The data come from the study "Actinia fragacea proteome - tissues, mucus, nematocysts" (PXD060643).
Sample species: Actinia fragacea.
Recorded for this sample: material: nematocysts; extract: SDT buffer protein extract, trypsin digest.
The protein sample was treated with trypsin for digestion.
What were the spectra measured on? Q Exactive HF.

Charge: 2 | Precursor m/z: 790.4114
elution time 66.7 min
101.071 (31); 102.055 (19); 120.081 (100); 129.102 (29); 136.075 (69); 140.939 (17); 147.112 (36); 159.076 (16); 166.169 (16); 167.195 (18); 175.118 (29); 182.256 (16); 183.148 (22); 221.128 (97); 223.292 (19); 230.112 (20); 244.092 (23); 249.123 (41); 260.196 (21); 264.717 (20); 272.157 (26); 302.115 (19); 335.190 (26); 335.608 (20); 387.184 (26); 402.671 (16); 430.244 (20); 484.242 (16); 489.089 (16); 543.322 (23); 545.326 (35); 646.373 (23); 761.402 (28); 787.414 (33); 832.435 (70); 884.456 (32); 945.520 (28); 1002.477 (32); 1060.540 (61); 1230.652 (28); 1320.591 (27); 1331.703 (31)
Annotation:
ion	m/z
y1 +K	147.112
y3 +TS	335.190
y5 +PL	545.326
y6 +T	646.373
y7 +D	761.402
y8 +A	832.435
y9 +L	945.520
y10 +D	1060.540
y12 +GL	1230.652
y13 +T	1331.703
b2 +TF	249.123
y1-H2O	129.102
a2	221.128
internal TG	159.076
internal TGL	272.157
internal TGLD	387.184
Imm-F	120.081
Peptide candidates:
1. TFTGLDLADTPLTSK (confident, 99%)
Modifications: none
Monoisotopic mass: 1578.8141 Da
Precursor mass error: -3.7 ppm
Matched intensity: 54%
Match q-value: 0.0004
Protein match: uS12 prolyl 3-hydroxylase (LOC116291901, A0A6P8HGM2)
Position in protein: 369-383
Precursor neutral mass: 1578.808 Da
Order not shown by the fragments: T1-F2, G4-L5, P11-L12, T13-S14